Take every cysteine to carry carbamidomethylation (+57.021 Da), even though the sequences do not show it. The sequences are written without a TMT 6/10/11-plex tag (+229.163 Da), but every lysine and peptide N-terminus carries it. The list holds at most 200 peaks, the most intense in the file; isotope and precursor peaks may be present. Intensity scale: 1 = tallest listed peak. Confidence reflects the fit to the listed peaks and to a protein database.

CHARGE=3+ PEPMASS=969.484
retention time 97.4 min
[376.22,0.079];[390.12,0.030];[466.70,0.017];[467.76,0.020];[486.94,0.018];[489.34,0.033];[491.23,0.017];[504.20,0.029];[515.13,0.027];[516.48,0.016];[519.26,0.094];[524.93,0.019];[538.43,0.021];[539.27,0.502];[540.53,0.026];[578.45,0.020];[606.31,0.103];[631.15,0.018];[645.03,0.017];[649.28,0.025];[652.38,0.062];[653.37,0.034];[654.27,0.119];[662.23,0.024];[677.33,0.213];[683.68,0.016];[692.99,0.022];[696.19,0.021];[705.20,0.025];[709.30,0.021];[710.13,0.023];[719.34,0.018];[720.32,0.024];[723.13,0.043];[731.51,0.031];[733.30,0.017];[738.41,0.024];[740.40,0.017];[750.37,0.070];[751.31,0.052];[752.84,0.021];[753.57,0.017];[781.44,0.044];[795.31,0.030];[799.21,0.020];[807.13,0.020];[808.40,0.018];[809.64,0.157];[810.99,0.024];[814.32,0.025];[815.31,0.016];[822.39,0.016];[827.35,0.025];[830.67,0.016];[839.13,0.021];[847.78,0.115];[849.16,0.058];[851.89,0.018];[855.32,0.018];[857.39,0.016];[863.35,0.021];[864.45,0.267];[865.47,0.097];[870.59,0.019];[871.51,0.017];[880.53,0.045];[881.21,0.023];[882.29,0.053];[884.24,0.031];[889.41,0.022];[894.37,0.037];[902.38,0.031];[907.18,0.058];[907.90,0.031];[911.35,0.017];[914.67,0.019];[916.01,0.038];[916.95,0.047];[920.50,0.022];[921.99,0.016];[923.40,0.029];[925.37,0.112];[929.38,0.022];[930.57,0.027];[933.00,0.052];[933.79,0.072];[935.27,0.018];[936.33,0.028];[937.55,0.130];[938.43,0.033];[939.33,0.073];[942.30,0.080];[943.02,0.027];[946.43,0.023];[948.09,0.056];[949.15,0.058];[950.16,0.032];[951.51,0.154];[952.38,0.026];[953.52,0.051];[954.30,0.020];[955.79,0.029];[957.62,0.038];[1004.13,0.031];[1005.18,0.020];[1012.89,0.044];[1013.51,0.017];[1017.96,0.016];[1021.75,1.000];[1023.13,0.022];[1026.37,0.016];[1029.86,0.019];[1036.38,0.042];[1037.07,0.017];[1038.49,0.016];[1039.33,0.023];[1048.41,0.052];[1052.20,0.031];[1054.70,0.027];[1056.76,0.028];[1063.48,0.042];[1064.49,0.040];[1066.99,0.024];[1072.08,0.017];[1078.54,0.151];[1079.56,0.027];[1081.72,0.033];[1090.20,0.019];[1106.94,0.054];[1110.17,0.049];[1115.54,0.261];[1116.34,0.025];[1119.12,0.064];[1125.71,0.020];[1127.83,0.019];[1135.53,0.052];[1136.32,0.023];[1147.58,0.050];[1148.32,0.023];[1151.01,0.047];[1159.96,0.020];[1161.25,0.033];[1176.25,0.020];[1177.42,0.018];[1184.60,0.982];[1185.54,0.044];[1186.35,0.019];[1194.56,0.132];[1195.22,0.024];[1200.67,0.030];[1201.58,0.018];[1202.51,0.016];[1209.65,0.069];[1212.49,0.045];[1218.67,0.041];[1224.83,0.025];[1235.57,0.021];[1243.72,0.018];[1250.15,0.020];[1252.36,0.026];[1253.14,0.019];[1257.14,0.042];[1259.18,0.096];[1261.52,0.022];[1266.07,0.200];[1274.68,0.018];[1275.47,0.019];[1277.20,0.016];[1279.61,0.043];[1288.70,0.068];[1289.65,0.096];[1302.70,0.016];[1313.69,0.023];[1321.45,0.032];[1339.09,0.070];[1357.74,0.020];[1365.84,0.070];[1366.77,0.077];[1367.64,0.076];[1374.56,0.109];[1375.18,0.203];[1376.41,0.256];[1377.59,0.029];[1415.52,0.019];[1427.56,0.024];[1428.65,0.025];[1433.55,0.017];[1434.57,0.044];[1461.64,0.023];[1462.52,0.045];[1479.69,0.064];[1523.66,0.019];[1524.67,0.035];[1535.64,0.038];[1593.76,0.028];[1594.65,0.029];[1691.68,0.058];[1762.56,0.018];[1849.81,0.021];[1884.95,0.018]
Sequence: VSVM[+15.9949]GTDQSESINTSNETEYLK
Probability correct: 90%
Monoisotopic mass: 2905.4268 Da | Explained intensity: 14% | Bond coverage: 11 of 21 | From protein: CDK5 regulatory subunit-associated protein 2 (CDK5RAP2, Q96SN8) | Location: 1092-1113 | Species: Homo sapiens | Neutral mass: 2905.430 Da | Residues the ladder does not order: S2-M4, G5-E10, S15-T18
Labelled peaks:
mz,ion
376.22,y1
489.34,y2
652.38,y3
653.37,y3 13C
662.23,b4
781.44,y4
847.78,b14 2+
864.45,y5-H2O
865.47,y5-H2O 13C
1194.56,y8-H2O
1266.07,b21 2+
1279.61,b10
1289.65,y21 2+
1313.69,y9
1366.77,b11
1367.64,b11 13C
1479.69,b12
1593.76,b13
1594.65,b13 13C

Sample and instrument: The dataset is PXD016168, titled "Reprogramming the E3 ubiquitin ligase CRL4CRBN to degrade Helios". The material is from Homo sapiens. Urea lysis, reduction/alkylation, methanol/chloroform precipitation, LysC/trypsin digestion, TMT 11-plex labelling, high-pH reversed-phase fractionation into 24 pooled fractions; nanoLC 190 min gradient on Orbitrap Fusion Lumos. Conditions of this sample: run type: fraction series; strain: Jurkat; material: cells; health: T-cell acute lymphoblastic leukemia cell line; time: 4 hours; tmt channels: vehicle (DMSO) x3, ALV1 1 µM, ALV2 1 µM; fraction: 1. Digestion protease: trypsin. The instrument in this experiment was Orbitrap Fusion Lumos; ions were fragmented by CID. Low-resolution MS/MS; allow 0.5 m/z on fragment masses.